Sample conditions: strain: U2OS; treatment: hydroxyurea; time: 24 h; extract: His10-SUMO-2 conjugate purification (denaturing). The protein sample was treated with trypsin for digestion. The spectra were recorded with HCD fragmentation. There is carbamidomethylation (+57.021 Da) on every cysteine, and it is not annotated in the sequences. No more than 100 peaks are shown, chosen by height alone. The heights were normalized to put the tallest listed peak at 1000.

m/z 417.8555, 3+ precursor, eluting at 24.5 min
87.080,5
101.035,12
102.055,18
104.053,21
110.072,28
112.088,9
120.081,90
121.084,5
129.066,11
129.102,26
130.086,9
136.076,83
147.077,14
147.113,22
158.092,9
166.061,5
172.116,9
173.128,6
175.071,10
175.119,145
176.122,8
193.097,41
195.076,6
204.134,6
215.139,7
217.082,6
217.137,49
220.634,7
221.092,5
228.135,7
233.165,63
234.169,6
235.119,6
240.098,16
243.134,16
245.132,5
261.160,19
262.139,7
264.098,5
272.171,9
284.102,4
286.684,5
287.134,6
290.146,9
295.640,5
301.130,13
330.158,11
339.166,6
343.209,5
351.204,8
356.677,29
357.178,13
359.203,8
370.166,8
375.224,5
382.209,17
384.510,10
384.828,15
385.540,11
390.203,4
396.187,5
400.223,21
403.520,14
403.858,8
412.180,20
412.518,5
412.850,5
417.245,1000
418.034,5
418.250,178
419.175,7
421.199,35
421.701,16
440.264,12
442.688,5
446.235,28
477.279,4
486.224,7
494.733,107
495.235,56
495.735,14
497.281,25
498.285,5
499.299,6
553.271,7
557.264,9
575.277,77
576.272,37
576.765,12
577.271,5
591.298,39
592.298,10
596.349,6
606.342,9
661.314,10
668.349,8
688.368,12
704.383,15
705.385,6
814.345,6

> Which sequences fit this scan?
(+43.01)-GYFEHREDR
Estimated probability: 0.99

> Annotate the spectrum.
175.119 (y1); 290.146 (y2); 356.677 (y5^2); 421.199 (y6^2); 494.733 (y7^2); 330.158 (y7^3); 384.510 (y8^3); 101.035 (b1); 264.098 (b2); 158.092 (y1-NH3); 486.224 (y7-NH3^2); 412.180 (precursor-NH3^3); 102.055 (imm E); 110.072 (imm H); 112.088 (imm R-NH3); 120.081 (imm F); 136.076 (imm Y); 121.084 (imm F 13C); 176.122 (y1 13C); 357.178 (y5^2 13C); 412.518 (precursor-NH3^3 13C); 412.850 (precursor-NH3^3 13C2); 421.701 (y6^2 13C); 495.235 (y7^2 13C); 495.735 (y7^2 13C2)